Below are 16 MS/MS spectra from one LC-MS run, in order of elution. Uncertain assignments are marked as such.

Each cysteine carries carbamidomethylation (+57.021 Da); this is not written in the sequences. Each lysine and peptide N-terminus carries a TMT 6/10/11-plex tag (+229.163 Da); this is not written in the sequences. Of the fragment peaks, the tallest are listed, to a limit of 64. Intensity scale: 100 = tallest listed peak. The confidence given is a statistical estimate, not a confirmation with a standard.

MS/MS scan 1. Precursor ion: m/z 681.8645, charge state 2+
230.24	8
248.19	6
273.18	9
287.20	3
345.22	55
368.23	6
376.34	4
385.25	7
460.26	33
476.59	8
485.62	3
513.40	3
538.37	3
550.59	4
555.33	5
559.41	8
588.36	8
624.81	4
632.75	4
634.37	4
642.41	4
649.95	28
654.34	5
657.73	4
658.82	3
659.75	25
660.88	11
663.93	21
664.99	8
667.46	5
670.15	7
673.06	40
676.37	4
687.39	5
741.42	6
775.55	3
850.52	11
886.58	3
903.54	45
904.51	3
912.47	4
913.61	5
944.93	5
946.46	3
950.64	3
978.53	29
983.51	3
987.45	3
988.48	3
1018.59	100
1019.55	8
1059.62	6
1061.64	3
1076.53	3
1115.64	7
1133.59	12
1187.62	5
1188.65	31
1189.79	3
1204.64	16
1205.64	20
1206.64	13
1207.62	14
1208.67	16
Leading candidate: N[Deamidated]DQVYQPLR - secure
Mods: deamidation on N1 | Monoisotopic mass: 1361.7142 Da | Cleavages seen: 7 of 8 | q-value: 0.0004 | Protein match: T-cell surface glycoprotein CD3 delta chain (CD3D, P04234)
Ions assigned:
345.22	b1
368.23	y3-NH3
385.25	y3
460.26	b2
513.40	y4
588.36	b3
673.06	p-H2O++
676.37	y5
687.39	b4
775.55	y6
850.52	b5
886.58	y7-NH3
903.54	y7
904.51	y7 iso1
978.53	b6
1018.59	y8
1019.55	y8 iso1
1188.65	b8
1189.79	b8 iso1

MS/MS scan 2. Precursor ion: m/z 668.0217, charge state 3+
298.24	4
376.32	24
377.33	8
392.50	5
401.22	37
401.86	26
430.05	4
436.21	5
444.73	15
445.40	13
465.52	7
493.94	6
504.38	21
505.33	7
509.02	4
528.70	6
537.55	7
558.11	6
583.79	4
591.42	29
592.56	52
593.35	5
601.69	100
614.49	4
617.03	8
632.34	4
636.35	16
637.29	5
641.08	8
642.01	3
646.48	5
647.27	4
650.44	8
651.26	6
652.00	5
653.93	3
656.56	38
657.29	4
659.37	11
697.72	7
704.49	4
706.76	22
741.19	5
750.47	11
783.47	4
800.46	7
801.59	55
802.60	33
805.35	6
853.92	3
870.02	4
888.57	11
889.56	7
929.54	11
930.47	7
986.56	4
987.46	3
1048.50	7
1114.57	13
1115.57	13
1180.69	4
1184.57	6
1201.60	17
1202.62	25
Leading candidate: PSAEDAEGQSPLSQK - secure
Mods: only the fixed ones | Monoisotopic mass: 2001.0420 Da | Cleavages seen: 10 of 14 | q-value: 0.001 | Protein match: Nuclear receptor-binding factor 2 (NRBF2, Q96F24)
Ions assigned:
376.32	y1
377.33	y1 iso1
444.73	y6++
493.94	b8++
504.38	y2
505.33	y2 iso1
509.02	y7++
537.55	y8++
591.42	y3
592.56	b10-H2O++
601.69	b10++ or y9++
614.49	b4
704.49	y4
706.76	b12++
800.46	b6
801.59	y5
802.60	y5 iso1
888.57	y6
889.56	y6 iso1
929.54	b7
930.47	b7 iso1
986.56	b8
1114.57	b9
1201.60	b10
1202.62	y9

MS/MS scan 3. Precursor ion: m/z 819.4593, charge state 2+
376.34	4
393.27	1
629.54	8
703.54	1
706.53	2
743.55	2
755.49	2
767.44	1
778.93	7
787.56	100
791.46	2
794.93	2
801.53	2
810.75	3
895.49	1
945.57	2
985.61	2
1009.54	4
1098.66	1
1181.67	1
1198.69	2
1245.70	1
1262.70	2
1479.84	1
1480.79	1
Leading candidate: YM[Oxidation]INQNPGVK - probable
Mods: oxidation on M2 | Monoisotopic mass: 1636.9013 Da | Cleavages seen: 5 of 9 | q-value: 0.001 | Protein match: Nuclear pore complex protein Nup214 (NUP214, P35658)
Ions assigned:
376.34	y1
393.27	b1
629.54	y4
767.44	b4
810.75	p-H2O++
895.49	b5
1009.54	b6
1262.70	b9

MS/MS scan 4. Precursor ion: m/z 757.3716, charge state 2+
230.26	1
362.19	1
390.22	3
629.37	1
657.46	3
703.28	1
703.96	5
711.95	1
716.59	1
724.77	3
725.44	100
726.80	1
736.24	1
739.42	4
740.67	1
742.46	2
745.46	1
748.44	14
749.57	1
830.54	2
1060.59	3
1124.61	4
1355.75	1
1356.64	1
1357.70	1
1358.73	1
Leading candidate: no reliable match

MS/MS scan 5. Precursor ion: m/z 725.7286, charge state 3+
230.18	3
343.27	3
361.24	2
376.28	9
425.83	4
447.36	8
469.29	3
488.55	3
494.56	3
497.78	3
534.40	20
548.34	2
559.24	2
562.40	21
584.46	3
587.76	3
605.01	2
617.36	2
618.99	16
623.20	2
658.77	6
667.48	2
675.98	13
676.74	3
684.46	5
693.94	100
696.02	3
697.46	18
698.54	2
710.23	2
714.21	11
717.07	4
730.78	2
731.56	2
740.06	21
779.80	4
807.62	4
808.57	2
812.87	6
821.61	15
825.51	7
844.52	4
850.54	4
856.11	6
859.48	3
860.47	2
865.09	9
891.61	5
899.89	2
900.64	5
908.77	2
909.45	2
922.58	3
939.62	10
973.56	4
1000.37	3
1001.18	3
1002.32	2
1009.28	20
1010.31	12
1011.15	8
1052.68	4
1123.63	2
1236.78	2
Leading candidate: IIAGHESGELNQYSAK - secure
Mods: only the fixed ones | Monoisotopic mass: 2174.1737 Da | Cleavages seen: 12 of 15 | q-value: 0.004 | Protein match: Eukaryotic translation initiation factor 3 subunit I (EIF3I, Q13347)
Ions assigned:
343.27	b1
376.28	y1
425.83	b6++
447.36	y2
469.29	b7++
497.78	b8++
534.40	y3
562.40	b9++
584.46	b4
618.99	b10++
675.98	b11++
697.46	y4
698.54	y4 iso1
740.06	b12++
821.61	b13++
825.51	y5
850.54	b6
865.09	b14++
900.64	b15++
922.58	y6-NH3
939.62	y6
1052.68	y7
1123.63	b9
1236.78	b10

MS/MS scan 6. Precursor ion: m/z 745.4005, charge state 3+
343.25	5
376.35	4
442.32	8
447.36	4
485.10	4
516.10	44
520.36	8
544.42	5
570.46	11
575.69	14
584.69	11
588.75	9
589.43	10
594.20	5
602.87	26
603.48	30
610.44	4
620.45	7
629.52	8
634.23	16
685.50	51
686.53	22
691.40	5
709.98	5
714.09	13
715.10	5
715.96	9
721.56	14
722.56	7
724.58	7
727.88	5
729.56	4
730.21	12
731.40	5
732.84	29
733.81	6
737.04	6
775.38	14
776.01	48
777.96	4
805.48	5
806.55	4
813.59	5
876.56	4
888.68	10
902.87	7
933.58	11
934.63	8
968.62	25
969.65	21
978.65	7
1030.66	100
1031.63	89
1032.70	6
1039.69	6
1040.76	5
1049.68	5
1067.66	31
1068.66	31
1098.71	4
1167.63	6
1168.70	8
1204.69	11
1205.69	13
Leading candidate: LVQN[Deamidated]GPEVHPGANFIQQR - secure
Mods: deamidation on N4 | Monoisotopic mass: 2233.1807 Da | Cleavages seen: 11 of 17 | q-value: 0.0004 | Protein match: DNA-directed RNA polymerase III subunit RPC1 (POLR3A, O14802)
Ions assigned:
442.32	b2
516.10	y9++
544.42	y4
570.46	b3
584.69	y10++
602.87	b9++
634.23	y11++
685.50	b4
686.53	b4 iso1
691.40	y5
724.58	b5-H2O
775.38	y14++
805.48	y6
876.56	y7
933.58	y8
934.63	y8 iso1
968.62	b7
1030.66	y9 or b17++
1039.69	a8
1049.68	b8-H2O
1067.66	b8
1167.63	y10
1204.69	b9

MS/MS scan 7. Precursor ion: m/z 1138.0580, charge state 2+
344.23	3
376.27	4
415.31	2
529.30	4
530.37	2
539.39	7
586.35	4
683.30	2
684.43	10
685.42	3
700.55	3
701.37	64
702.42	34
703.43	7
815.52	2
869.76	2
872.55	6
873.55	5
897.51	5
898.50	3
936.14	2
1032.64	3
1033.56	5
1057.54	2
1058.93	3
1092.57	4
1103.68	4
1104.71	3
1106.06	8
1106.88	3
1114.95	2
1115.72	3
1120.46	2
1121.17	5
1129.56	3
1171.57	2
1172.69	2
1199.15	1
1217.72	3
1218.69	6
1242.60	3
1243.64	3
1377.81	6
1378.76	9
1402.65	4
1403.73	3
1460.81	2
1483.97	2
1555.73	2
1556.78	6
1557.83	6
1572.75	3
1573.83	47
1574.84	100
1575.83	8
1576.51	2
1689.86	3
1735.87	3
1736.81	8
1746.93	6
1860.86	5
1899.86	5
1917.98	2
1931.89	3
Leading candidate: NANGDPVCN[Deamidated]ACGLYYK - uncertain; or NANGDPVCNACGLYYK as its M+1 isotope - outside chance
Ions assigned (best match):
344.23	b1
376.27	y1
415.31	b2
529.30	b3
530.37	b3 iso1
539.39	y2
586.35	b4
683.30	b5-H2O
684.43	y3-H2O or b5-NH3
701.37	b5
815.52	y4
872.55	y5
897.51	b7
898.50	b7 iso1
1032.64	y6
1057.54	b8
1103.68	y7
1104.71	y7 iso1
1218.69	y8
1243.64	b10
1378.76	y9
1555.73	b13-H2O
1573.83	b13
1574.84	y11
1575.83	y11 iso1
1689.86	y12
1736.81	b14
1746.93	y13
1860.86	y14
1899.86	b15
1931.89	y15

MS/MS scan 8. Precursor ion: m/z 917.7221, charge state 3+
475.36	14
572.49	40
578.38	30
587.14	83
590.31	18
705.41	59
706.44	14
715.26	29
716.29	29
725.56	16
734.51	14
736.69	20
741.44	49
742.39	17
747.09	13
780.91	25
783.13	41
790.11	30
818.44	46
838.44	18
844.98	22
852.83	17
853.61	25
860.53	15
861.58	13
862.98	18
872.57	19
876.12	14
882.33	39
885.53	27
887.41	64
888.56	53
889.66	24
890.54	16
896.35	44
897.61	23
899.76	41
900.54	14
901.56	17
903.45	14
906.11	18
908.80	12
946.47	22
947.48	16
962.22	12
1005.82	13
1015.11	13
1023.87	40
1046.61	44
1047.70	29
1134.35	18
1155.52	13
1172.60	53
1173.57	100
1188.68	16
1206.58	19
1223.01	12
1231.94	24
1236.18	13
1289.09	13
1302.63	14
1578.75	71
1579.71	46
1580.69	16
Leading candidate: NSFYM[Oxidation]GTCQDEPEQ[Deamidated]LDDWNR - favoured; or NSFYM[Oxidation]GTCQ[Deamidated]DEPEQLDDWNR - outside chance
Protein match: Nuclear mitotic apparatus protein 1 (NUMA1, Q14980)
Ions assigned (best match):
475.36	y3
578.38	b3
590.31	y4
705.41	y5
706.44	y5 iso1
725.56	b10++
741.44	b4
742.39	b4 iso1
780.91	b11-H2O++
790.11	b11++
818.44	y6
838.44	b12++
853.61	y13++
860.53	a5
947.48	y7
1015.11	b15-H2O++
1023.87	b15++
1046.61	b7
1047.70	b7 iso1
1173.57	y9
1188.68	b8-H2O
1206.58	b8
1231.94	b18++
1289.09	b19++
1302.63	y10
1578.75	b11
1579.71	b11 iso1

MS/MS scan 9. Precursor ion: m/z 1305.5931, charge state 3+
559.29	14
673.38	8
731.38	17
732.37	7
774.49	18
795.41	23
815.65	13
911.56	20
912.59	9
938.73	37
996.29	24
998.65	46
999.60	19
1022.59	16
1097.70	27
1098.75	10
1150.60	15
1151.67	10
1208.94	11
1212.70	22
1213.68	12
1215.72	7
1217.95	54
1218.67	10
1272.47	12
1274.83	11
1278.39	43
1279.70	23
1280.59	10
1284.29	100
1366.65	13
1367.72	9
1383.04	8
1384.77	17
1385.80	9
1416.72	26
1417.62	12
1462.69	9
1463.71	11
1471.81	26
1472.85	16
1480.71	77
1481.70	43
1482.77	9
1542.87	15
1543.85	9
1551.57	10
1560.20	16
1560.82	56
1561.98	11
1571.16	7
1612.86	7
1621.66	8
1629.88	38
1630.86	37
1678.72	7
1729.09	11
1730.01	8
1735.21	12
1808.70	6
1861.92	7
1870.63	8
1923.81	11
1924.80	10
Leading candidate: SM[Oxidation]SEDGGLQESN[Deamidated]PCADDFVSASTADVSHTNLGTIR - outside chance; or SM[Oxidation]SEDGGLQESNPCADDFVSASTADVSHTNLGTIR as its M+1 isotope - outside chance
Ions assigned (best match):
559.29	y5
673.38	y6
774.49	y7
795.41	b5
815.65	y16++
911.56	y8
912.59	y8 iso1
938.73	y18++
996.29	y19++
998.65	y9
999.60	y9 iso1
1022.59	b8
1097.70	y10
1098.75	y10 iso1
1150.60	b9
1151.67	b9 iso1
1212.70	y11
1213.68	y11 iso1
1217.95	y23++
1279.70	b10
1280.59	b10 iso1
1366.65	b11
1383.04	y26++
1384.77	y13
1385.80	y13 iso1
1463.71	b12-H2O
1471.81	y14
1472.85	y14 iso1
1542.87	y15
1543.85	y15 iso1
1560.82	y30++
1571.16	b28++
1621.66	b29++
1629.88	y16
1630.86	y16 iso1
1678.72	b30++
1729.09	y17
1730.01	y17 iso1
1735.21	b31++
1861.92	b34-H2O++

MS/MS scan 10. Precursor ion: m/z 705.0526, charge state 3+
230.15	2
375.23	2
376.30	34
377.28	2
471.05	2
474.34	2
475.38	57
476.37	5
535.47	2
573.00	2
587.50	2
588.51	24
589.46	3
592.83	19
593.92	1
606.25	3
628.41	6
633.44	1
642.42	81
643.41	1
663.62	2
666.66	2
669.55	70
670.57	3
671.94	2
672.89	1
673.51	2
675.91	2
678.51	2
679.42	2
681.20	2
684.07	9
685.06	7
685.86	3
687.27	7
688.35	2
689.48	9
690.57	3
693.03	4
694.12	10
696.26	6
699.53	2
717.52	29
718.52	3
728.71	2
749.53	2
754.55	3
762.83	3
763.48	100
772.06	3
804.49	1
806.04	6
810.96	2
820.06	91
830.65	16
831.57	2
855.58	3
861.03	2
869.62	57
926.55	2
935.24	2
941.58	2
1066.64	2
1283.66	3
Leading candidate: DHTLEDEDVIQ[Deamidated]IVK - secure
Mods: deamidation on Q11 | Monoisotopic mass: 2112.1356 Da | Cleavages seen: 6 of 13 | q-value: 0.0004 | Protein match: Developmentally-regulated GTP-binding protein 1 (DRG1, Q9Y295)
Ions assigned:
376.30	y1
377.28	y1 iso1
475.38	y2
476.37	y2 iso1
588.51	y3
589.46	y3 iso1
592.83	b8++
642.42	b9++
717.52	y4
718.52	y4 iso1
754.55	b11-H2O++
763.48	b11++
820.06	b12++
830.65	y5
831.57	y5 iso1
869.62	b13++
1283.66	b9

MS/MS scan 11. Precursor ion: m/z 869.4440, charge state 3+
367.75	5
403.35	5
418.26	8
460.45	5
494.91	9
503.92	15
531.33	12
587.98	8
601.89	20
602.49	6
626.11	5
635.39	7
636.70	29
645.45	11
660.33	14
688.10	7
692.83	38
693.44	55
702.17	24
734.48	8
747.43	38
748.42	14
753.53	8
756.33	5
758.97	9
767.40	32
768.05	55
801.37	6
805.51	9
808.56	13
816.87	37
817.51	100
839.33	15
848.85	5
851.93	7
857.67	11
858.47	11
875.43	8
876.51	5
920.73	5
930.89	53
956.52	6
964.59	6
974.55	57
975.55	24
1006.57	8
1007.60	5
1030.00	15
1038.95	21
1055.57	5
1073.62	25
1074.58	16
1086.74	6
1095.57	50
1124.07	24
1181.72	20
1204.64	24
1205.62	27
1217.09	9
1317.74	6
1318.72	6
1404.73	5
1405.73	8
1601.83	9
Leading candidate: N[Ammonia-loss]GNHVANSPVSIMVVQSEIGDAR - outside chance; or NGN[Ammonia-loss]HVANSPVSIMVVQSEIGDAR - outside chance
Ions assigned (best match):
367.75	b5++
403.35	b6++
418.26	y4
460.45	b7++
503.92	b8++
531.33	y5
601.89	b10++
635.39	b4
645.45	b11++
660.33	y6
702.17	b12++
734.48	b5
747.43	y7
748.42	y7 iso1
767.40	b13++
801.37	y15++
805.51	b6
816.87	b14++
857.67	b15-H2O++
875.43	y8
876.51	y8 iso1
930.89	b16++
956.52	y9-H2O
974.55	y9
975.55	y9 iso1
1006.57	b8
1007.60	b8 iso1
1030.00	b18-H2O++ or b18-NH3++
1038.95	b18++
1073.62	y10
1074.58	y10 iso1
1124.07	b20++
1204.64	y11
1217.09	b22++
1317.74	y12
1404.73	y13

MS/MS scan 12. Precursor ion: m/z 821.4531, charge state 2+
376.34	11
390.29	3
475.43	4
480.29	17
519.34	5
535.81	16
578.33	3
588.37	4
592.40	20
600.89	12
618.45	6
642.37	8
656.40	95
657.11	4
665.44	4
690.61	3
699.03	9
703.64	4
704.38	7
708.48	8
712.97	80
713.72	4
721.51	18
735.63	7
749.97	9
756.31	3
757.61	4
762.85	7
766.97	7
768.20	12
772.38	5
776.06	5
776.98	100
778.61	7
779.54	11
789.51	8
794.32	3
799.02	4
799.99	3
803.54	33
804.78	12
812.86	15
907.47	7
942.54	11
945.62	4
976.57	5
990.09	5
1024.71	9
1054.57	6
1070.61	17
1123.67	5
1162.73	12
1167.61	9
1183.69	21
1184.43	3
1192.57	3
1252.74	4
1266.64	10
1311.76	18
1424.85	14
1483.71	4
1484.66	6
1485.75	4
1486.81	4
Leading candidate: IHPMAYQLQLQA - secure
Mods: only the fixed ones | Monoisotopic mass: 1640.8911 Da | Cleavages seen: 9 of 11 | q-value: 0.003 | Protein match: Casein kinase II subunit beta (CSNK2B, P67870)
Ions assigned:
480.29	b2
535.81	b7++
592.40	b8++
656.40	b9++
708.48	b4
712.97	b10++
776.98	b11++
779.54	b5
942.54	b6
1070.61	b7
1162.73	y10
1183.69	b8
1311.76	b9
1424.85	b10

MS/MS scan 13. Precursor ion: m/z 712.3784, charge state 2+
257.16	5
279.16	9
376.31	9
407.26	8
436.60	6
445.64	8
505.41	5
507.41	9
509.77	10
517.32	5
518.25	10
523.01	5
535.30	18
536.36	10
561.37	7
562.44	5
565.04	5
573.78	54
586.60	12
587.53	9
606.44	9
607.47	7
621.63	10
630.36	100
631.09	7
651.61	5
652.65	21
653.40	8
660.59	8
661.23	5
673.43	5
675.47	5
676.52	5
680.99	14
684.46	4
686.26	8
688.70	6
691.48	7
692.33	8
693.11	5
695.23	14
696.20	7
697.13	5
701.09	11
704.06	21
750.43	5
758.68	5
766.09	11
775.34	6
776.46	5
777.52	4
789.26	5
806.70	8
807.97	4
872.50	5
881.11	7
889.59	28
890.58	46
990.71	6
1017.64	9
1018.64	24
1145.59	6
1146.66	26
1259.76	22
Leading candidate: TVMNTIQQLM[Oxidation] - probable
Mods: oxidation on M10 | Monoisotopic mass: 1422.7414 Da | Cleavages seen: 5 of 9 | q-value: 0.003 | Protein match: Retinoblastoma-associated protein (RB1, P06400)
Ions assigned:
279.16	y2
407.26	y3
517.32	y4-H2O
518.25	y4-NH3
535.30	y4
561.37	b3
675.47	b4
872.50	b6-NH3
889.59	b6
1017.64	b7
1145.59	b8

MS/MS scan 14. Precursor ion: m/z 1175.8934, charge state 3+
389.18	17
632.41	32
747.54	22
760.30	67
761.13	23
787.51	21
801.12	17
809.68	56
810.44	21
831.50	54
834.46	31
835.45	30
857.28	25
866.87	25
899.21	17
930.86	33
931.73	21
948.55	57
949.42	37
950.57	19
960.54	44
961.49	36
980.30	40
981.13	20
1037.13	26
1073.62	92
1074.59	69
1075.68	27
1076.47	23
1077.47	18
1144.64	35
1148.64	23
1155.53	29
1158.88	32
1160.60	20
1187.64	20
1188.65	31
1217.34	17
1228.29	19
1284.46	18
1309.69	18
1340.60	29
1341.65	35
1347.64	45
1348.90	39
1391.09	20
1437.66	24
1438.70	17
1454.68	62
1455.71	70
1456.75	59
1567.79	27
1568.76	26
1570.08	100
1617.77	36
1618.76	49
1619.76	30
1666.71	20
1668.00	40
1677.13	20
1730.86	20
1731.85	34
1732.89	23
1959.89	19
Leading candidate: DTEGGAAEINCNGVIEVINYTQNSN[Deamidated]NETLR - favoured; or DTEGGAAEINCNGVIEVINYTQNSNN[Deamidated]ETLR - outside chance
Protein match: SRSF protein kinase 1 (SRPK1, Q96SB4)
Ions assigned (best match):
389.18	y3
632.41	y5 or b4
747.54	y6
760.30	b6
761.13	b6 iso1
831.50	b7
834.46	y7
857.28	b15-H2O++
930.86	b16++
948.55	y8
949.42	y8 iso1
960.54	b8
980.30	b17++
1073.62	b9
1074.59	b9 iso1
1160.60	y10-NH3
1187.64	b10
1340.60	y11
1347.64	b11
1437.66	y12-NH3
1438.70	y12-NH3 iso1
1454.68	y12
1455.71	y12 iso1
1567.79	y13
1568.76	y13 iso1
1617.77	b14
1730.86	b15

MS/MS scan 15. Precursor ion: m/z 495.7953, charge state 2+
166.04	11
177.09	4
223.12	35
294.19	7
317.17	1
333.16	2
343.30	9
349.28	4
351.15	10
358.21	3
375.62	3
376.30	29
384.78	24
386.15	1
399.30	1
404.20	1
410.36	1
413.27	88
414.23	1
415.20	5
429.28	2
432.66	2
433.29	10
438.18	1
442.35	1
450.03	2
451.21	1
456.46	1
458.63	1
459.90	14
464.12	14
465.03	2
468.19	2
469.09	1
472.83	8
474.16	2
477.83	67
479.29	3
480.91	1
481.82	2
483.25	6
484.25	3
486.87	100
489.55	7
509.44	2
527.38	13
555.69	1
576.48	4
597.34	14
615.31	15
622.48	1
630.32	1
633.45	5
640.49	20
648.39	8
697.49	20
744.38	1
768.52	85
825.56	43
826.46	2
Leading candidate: LPSLGAGF - secure
Mods: only the fixed ones | Monoisotopic mass: 989.5749 Da | Cleavages seen: 6 of 7 | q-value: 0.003 | Protein match: Proline-, glutamic acid- and leucine-rich protein 1 (PELP1, Q8IZL8)
Ions assigned:
166.04	y1
223.12	y2
294.19	y3
343.30	b1
351.15	y4
486.87	p-H2O++
509.44	b3-H2O
527.38	b3
640.49	b4
648.39	y7
697.49	b5
768.52	b6
825.56	b7
826.46	b7 iso1

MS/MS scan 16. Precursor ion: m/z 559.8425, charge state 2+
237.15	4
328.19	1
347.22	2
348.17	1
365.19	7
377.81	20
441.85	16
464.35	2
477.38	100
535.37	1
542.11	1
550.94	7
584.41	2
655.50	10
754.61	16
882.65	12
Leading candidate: LVAAAVQAF - secure
Mods: only the fixed ones | Monoisotopic mass: 1117.6698 Da | Cleavages seen: 4 of 8 | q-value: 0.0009 | Protein match: Protein ecdysoneless homolog (ECD, O95905)
Ions assigned:
237.15	y2
347.22	y3-H2O
365.19	y3
464.35	y4
535.37	y5
550.94	p-H2O++
584.41	b4
655.50	b5
754.61	b6
882.65	b7

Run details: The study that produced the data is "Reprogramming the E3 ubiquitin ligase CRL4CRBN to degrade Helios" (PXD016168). Derived from Homo sapiens. The sample: run type: fraction series; strain: Jurkat; material: cells; health: T-cell acute lymphoblastic leukemia cell line; time: 4 hours; tmt channels: vehicle (DMSO) x3, ALV1 1 µM, ALV2 1 µM; fraction: 22. Protease used: trypsin. Recorded with CID fragmentation (instrument: Orbitrap Fusion Lumos). MS2 resolution: low (0.5 m/z tolerance).